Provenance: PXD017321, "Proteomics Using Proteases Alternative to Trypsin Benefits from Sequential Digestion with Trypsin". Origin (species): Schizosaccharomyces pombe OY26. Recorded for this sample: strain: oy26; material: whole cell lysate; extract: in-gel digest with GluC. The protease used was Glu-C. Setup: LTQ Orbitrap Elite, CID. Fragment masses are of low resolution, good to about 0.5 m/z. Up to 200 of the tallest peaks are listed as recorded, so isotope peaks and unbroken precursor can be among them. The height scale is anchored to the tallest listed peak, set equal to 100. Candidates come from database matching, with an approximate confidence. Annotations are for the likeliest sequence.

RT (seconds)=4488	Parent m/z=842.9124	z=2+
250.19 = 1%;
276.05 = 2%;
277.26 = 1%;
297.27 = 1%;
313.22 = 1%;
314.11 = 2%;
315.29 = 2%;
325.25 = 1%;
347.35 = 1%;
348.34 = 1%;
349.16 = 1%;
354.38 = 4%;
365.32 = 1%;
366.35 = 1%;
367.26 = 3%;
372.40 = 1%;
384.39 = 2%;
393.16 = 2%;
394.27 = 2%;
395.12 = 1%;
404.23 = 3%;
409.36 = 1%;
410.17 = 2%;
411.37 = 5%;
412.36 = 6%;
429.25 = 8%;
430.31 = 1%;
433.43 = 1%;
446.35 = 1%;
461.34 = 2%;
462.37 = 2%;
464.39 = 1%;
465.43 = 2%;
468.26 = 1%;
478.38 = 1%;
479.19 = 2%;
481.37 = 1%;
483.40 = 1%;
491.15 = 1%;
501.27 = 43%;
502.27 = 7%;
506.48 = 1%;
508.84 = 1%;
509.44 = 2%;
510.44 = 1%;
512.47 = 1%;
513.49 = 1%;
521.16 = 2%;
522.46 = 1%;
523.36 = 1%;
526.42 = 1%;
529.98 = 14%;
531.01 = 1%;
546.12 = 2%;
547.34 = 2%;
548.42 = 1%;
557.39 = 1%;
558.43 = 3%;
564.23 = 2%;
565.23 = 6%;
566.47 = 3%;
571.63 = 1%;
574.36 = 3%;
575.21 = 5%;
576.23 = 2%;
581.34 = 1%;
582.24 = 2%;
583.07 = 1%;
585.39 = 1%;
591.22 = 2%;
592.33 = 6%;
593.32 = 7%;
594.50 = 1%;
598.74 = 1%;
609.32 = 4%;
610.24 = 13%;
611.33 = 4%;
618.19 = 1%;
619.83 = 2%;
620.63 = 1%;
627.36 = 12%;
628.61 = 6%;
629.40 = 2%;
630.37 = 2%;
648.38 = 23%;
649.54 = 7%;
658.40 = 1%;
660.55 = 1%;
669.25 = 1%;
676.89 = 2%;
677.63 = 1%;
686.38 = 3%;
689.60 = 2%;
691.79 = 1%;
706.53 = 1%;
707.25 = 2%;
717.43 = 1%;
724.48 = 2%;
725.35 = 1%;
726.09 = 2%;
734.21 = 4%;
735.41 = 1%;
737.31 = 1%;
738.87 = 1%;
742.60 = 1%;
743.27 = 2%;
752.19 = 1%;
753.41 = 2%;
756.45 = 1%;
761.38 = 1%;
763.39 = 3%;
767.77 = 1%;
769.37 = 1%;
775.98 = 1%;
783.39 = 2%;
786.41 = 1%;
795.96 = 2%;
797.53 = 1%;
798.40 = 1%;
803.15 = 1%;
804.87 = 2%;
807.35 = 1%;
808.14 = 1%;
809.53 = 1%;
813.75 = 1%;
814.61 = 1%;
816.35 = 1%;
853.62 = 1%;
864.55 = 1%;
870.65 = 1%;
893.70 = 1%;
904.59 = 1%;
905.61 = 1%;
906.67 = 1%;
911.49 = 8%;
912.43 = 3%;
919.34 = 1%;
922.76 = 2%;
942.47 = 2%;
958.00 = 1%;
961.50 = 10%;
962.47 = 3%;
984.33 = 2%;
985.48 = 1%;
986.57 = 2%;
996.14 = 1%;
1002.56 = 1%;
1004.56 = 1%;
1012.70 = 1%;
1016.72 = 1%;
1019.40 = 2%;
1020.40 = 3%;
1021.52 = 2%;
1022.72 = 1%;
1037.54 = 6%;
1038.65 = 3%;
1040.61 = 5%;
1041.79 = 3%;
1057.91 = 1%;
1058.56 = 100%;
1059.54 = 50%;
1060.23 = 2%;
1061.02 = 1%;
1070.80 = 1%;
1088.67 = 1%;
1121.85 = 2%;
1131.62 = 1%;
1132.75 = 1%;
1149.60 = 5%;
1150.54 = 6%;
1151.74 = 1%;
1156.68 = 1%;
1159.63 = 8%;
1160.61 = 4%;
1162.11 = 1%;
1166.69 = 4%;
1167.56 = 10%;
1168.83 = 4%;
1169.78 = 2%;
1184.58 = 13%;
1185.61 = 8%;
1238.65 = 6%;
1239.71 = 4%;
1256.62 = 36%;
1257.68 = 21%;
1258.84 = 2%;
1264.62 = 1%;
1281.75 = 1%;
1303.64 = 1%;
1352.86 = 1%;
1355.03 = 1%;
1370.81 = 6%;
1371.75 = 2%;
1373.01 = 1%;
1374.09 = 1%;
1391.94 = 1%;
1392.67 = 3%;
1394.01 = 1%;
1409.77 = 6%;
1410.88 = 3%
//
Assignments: 276.05 [y2], 404.23 [y4], 412.36 [b4-NH3], 429.25 [b4], 430.31 [b4 M+1], 501.27 [y5], 502.27 [y5 M+1], 529.98 [y10++], 609.32 [b6-H2O], 610.24 [b6-NH3], 611.33 [b6-NH3 M+1], 627.36 [b6], 630.37 [y6-H2O], 648.38 [y6], 649.54 [y6 M+1], 724.48 [b7], 725.35 [b7 M+1], 763.39 [y7], 961.50 [y9], 962.47 [y9 M+1], 1020.40 [b10-NH3], 1021.52 [b10-NH3 M+1], 1037.54 [b10], 1038.65 [b10 M+1], 1040.61 [y10-H2O], 1041.79 [y10-H2O M+1], 1058.56 [y10], 1059.54 [y10 M+1], 1159.63 [y11], 1160.61 [y11 M+1], 1167.56 [b11-NH3], 1184.58 [b11], 1185.61 [b11 M+1], 1238.65 [y12-H2O], 1256.62 [y12], 1257.68 [y12 M+1], 1370.81 [y13], 1371.75 [y13 M+1], 1392.67 [b14-NH3], 1409.77 [b14], 1410.88 [b14 M+1]
Rank 1: SLNNPTPPTDFPGAKE
Confidence: firm, 99%
Modified residues: none; Share of listed intensity explained: 64%; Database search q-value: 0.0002; Source protein: Hsp90 co-chaperone Cdc37 (cdc37, O94740); Position in protein: 206-221; Taxon: Schizosaccharomyces pombe; Observed mass: 1683.810 Da; Order taken from the database: S1-N3, P8-T9, G13-A14, K15-E16